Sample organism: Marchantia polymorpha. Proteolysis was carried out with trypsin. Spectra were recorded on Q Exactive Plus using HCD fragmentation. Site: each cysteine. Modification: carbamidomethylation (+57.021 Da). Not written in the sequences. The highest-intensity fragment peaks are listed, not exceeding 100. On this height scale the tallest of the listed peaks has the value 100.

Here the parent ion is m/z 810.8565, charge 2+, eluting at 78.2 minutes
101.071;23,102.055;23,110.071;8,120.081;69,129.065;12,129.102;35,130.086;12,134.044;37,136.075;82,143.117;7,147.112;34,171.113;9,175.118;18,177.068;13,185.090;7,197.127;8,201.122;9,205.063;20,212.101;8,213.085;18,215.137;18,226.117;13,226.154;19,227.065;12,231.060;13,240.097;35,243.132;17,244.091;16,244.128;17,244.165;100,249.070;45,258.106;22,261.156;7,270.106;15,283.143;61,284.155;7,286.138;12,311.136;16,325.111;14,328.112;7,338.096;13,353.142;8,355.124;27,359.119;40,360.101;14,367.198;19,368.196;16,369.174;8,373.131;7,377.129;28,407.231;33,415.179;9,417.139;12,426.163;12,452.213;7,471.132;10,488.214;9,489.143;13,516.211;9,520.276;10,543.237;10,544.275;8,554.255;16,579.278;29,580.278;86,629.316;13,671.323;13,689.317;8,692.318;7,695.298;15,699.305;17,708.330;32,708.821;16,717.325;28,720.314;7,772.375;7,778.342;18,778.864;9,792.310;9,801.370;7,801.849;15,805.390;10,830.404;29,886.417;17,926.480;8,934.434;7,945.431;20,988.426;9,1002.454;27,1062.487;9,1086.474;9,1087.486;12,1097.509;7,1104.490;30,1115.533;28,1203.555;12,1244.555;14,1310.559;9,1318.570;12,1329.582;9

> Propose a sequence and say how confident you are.
  FYDKYIDGLEQDD, very high, 99%

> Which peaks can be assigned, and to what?
y1 (134.04), y2 (249.07), y3 (377.13), y11 (1310.56), b2 (311.14), b3 (426.16), b4 (554.26), b5 (717.33), b6 (830.40), b7 (945.43), b8 (1002.45), b9 (1115.53), y2-H2O (231.06), y3-H2O (359.12), y3-NH3 (360.10), y4-NH3 (489.14), b5-H2O (699.31), b9-H2O (1097.51), a2 (283.14), prec-H2O^2 (801.85), internal IDG (286.14), internal EQD-H2O (355.12), internal EQD (373.13), internal DGLE (415.18), internal DKYI (520.28), Imm-Q (101.07), Imm-E (102.06), Imm-F (120.08), Imm-Y (136.08)